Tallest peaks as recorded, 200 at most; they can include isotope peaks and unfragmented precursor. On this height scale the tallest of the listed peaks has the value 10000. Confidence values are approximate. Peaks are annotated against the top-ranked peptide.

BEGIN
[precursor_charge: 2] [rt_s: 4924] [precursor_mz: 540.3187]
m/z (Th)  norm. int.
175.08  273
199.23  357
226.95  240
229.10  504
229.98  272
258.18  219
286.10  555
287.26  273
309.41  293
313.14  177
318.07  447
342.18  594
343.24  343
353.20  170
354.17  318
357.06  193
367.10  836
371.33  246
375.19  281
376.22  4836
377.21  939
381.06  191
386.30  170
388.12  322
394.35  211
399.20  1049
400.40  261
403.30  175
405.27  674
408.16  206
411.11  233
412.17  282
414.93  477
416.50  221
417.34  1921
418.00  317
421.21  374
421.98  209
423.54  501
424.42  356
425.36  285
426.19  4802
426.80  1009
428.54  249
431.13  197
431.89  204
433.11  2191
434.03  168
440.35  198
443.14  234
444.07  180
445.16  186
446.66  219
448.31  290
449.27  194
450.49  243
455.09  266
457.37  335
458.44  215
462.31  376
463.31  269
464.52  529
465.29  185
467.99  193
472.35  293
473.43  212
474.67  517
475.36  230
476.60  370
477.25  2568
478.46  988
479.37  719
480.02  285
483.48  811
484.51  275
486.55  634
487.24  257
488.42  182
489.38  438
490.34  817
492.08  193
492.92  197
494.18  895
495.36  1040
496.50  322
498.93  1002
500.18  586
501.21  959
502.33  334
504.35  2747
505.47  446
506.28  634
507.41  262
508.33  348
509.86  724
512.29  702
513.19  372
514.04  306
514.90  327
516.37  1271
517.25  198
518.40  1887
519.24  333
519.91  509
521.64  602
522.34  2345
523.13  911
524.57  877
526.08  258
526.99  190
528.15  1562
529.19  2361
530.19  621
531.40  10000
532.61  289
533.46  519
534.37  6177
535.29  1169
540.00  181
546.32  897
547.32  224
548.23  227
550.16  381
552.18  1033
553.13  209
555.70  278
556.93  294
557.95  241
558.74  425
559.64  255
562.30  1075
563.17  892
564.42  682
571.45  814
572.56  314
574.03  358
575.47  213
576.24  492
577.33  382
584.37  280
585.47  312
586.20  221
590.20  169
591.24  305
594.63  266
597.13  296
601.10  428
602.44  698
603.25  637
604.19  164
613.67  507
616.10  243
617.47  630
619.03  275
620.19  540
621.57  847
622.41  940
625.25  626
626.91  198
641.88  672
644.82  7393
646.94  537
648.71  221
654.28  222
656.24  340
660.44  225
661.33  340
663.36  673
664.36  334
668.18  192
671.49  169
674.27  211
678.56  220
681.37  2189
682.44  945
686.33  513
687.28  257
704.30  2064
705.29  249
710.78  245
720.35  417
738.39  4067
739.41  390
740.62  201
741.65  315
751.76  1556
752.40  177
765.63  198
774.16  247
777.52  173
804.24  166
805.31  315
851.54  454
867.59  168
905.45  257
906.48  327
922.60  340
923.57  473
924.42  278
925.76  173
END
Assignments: 229.10 b2, 342.18 b3, 376.22 y1, 377.21 y1 iso1, 399.20 b4, 400.40 b4 iso1, 426.19 y6++, 477.25 y2, 528.15 b5-H2O, 531.40 prec-H2O++, 534.37 y3, 535.29 y3 iso1, 546.32 b5, 547.32 b5 iso1, 681.37 y4, 682.44 y4 iso1, 686.33 b7-H2O, 687.28 b7-H2O iso1, 704.30 b7, 705.29 b7 iso1, 738.39 y5, 739.41 y5 iso1
Putative peptide: IDLGFGTK(tmt), probability 99%
Monoisotopic mass: 1078.6226 Da
Bonds covered: 6 of 7
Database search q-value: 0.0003
From protein: Protein CIP2A (CIP2A, Q8TCG1)
Organism: Homo sapiens
Observed mass: 1078.623 Da

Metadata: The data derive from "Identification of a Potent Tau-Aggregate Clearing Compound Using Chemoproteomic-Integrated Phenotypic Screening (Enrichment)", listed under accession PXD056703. Sample source (organism): Homo sapiens. Experimental condition: strain: SH-SY5Y; material: cell lysate; extract: streptavidin enrichment of probe-labelled proteins. Protein cleavage by trypsin. Run on Orbitrap Fusion Lumos, fragmented with CID. Expect fragment mass errors of up to 0.5 m/z.